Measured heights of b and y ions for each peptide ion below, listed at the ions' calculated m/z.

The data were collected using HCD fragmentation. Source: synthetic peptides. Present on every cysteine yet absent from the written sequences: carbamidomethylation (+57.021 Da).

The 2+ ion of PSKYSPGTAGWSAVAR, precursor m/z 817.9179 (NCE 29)
[
{175.1190, 5%} y1
{185.0921, 6%} b2
{246.1561, 3%} y2
{313.1870, 21%} b3
{476.2504, 24%} b4
{503.2936, 5%} y5
{536.7803, 3%} y11++
{563.2824, 21%} b5
{580.2964, 2%} y12++
{689.3729, 2%} y6
{725.8755, 19%} y14++
{746.3944, 6%} y7
{769.3915, 10%} y15++
{818.4043, 87%} b8
{889.4414, 3%} b9
{918.4792, 3%} y9
{975.5007, 8%} y10
{1072.5535, 100%} y11
{1159.5854, 56%} y12
{1322.6488, 40%} y13
]

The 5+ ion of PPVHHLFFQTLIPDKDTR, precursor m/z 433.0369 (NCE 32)
[
{175.1190, 9%} y1
{195.1128, 1%} b2
{244.4609, 5%} y6+++
{260.1479, 3%} y4++
{276.1666, 100%} y2
{284.6532, 19%} b5++
{294.1812, 8%} b3
{317.6614, 5%} y5++
{341.1952, 31%} b6++
{366.1878, 98%} y6++
{391.1936, 16%} y3
{414.7294, 40%} b7++
{422.7298, 15%} y7++
{431.2401, 17%} b4
{479.2718, 1%} y8++
{488.2636, 17%} b8++
{519.2885, 30%} y4
{529.7957, 3%} y9++
{552.2929, 11%} b9++
{568.2991, 21%} b5
{602.8167, 2%} b10++
{634.3155, 36%} y5
{681.3831, 17%} b6
{731.3682, 54%} y6
{828.4515, 13%} b7
{844.4523, 3%} y7
{975.5200, 5%} b8
{1103.5785, 1%} b9
]

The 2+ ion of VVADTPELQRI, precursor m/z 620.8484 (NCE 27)
[
{199.1441, 46%} b2
{270.1812, 9%} b3
{288.2030, 4%} y2
{378.2242, 9%} y6++
{385.2082, 7%} b4
{416.2616, 4%} y3
{428.7480, 6%} y7++
{486.2558, 12%} b5
{486.2614, 12%} y8++
{521.7800, 2%} y9++
{529.3456, 4%} y4
{555.3011, 1%} b10++
{571.3142, 3%} y10++
{658.3882, 3%} y5
{755.4410, 74%} y6
{825.4352, 1%} b8
{856.4887, 26%} y7
{953.4938, 3%} b9
{971.5156, 27%} y8
{1042.5527, 100%} y9
{1141.6212, 4%} y10
]

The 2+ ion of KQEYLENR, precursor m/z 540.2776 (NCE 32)
[
{175.1190, 30%} y1
{289.1619, 32%} y2
{418.2045, 20%} y3
{531.2885, 22%} y4
{694.3519, 39%} y5
{823.3945, 86%} y6
{951.4531, 100%} y7
]

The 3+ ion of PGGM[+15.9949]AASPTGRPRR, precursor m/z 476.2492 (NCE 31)
[
{155.0815, 31%} b2
{175.1190, 48%} y1
{212.1030, 19%} b3
{359.1384, 14%} b4
{420.2516, 9%} y7++
{428.2728, 4%} y3
{430.1755, 5%} b5
{463.7676, 19%} y8++
{499.2861, 34%} y9++
{534.8047, 45%} y10++
{608.3224, 17%} y11++
{626.8144, 13%} b13++
{636.8331, 34%} y12++
{665.3439, 100%} y13++
]

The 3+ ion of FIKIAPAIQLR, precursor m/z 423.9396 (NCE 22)
[
{175.1190, 5%} y1
{208.6344, 4%} y3++
{261.1598, 6%} b2
{265.1765, 20%} y4++
{287.1916, 3%} b5++
{288.2030, 21%} y2
{300.6950, 1%} y5++
{335.7180, 27%} b6++
{349.2214, 45%} y6++
{371.2365, 12%} b7++
{384.7400, 3%} y7++
{389.2547, 2%} b3
{416.2616, 100%} y3
{427.7786, 3%} b8++
{491.8078, 1%} b9++
{502.3388, 5%} b4
{505.3295, 24%} y9++
{529.3456, 56%} y4
{561.8715, 6%} y10++
{573.3759, 28%} b5
{600.3828, 30%} y5
{670.4286, 1%} b6
{697.4355, 12%} y6
{741.4658, 67%} b7
{768.4727, 3%} y7
{854.5499, 5%} b8
{881.5567, 2%} y8
{982.6084, 1%} b9
]

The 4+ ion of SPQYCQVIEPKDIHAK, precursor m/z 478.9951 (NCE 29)
[
{147.1128, 17%} y1
{185.0921, 9%} b2
{218.1499, 16%} y2
{234.6501, 11%} y4++
{313.1506, 9%} b3
{355.2088, 12%} y3
{356.2110, 2%} y6++
{404.7374, 100%} y7++
{468.2929, 14%} y4
{476.2140, 31%} b4
{479.9221, 2%} y12+++
{525.8007, 45%} y9++
{575.3350, 35%} y10++
{583.3198, 12%} y5
{636.2446, 20%} b5
{639.3643, 4%} y11++
{711.4148, 3%} y6
{764.3032, 20%} b6
{808.4676, 65%} y7
{863.3716, 3%} b7
{937.5101, 9%} y8
{1050.5942, 3%} y9
]

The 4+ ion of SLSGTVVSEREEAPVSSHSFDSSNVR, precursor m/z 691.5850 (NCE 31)
[
{175.1190, 18%} y1
{201.1234, 46%} b2
{288.1554, 5%} b3
{339.1643, 2%} y6++
{345.1768, 3%} b4
{446.2245, 2%} b5
{475.2623, 3%} y4
{524.7440, 16%} y9++
{545.2930, 2%} b6
{562.2944, 22%} y5
{568.2599, 7%} y10++
{573.2935, 3%} b11++
{611.7760, 12%} y11++
{637.8148, 3%} b12++
{647.3167, 5%} b19+++
{673.3333, 8%} b13++
{677.3213, 11%} y6
{707.3262, 11%} y19+++
{709.8366, 15%} y13++
{740.3489, 19%} y20+++
{773.3718, 21%} y21+++
{807.0543, 8%} y22+++
{824.3897, 19%} y7
{826.0615, 19%} y23+++
{855.0721, 100%} y24+++
{858.4260, 8%} b17++
{911.4218, 42%} y8
{1048.4806, 8%} y9
{1060.4856, 7%} y19++
{1110.0198, 5%} y20++
{1222.5447, 8%} y11
]

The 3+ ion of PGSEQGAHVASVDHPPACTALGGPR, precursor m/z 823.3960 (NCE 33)
[
{155.0815, 7%} b2
{175.1190, 6%} y1
{242.1135, 7%} b3
{371.1561, 7%} b4
{386.2146, 3%} y4
{499.2147, 4%} b5
{500.2556, 11%} y10++
{548.7820, 100%} y11++
{617.3115, 5%} y12++
{618.2862, 9%} b13++
{627.2733, 3%} b7
{671.3835, 3%} y7
{686.8157, 12%} b14++
{735.3420, 4%} b15++
{764.3322, 9%} b8
{803.3937, 7%} y16++
{831.4141, 7%} y8
{852.9279, 6%} y17++
{863.4006, 9%} b9
{902.4512, 7%} y9
{921.4574, 12%} y18++
{934.4377, 6%} b10
{956.9760, 4%} y19++
{985.4867, 12%} y20++
{999.5040, 33%} y10
{1041.9867, 5%} b21++
{1049.5160, 4%} y21++
{1096.5568, 40%} y11
{1120.5382, 3%} b12
{1233.6157, 5%} y12
{1235.5651, 15%} b13
{1372.6240, 8%} b14
]

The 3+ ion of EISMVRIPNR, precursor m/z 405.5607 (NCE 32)
[
{175.1190, 17%} y1
{193.6110, 1%} y3++
{243.1339, 1%} b2
{289.1619, 1%} y2
{328.2036, 6%} y5++
{377.7378, 29%} y6++
{386.2146, 19%} y3
{443.2580, 21%} y7++
{486.7740, 100%} y8++
{499.2987, 7%} y4
{543.3160, 4%} y9++
]

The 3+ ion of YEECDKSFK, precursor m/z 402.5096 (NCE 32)
[
{147.1128, 100%} y1
{255.1577, 4%} y4++
{293.1132, 14%} b2
{294.1812, 43%} y2
{312.6712, 5%} y5++
{381.2133, 71%} y3
{392.6866, 41%} y6++
{422.1558, 3%} b3
{457.2078, 12%} y7++
{509.3082, 40%} y4
{521.7291, 10%} y8++
{624.3351, 42%} y5
{784.3658, 49%} y6
{913.4084, 8%} y7
]

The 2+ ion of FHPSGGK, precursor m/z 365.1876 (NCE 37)
[
{147.1128, 65%} y1
{204.1343, 43%} y2
{261.1557, 79%} y3
{285.1346, 100%} b2
{291.6534, 10%} y6++
{348.1878, 88%} y4
{445.2405, 75%} y5
]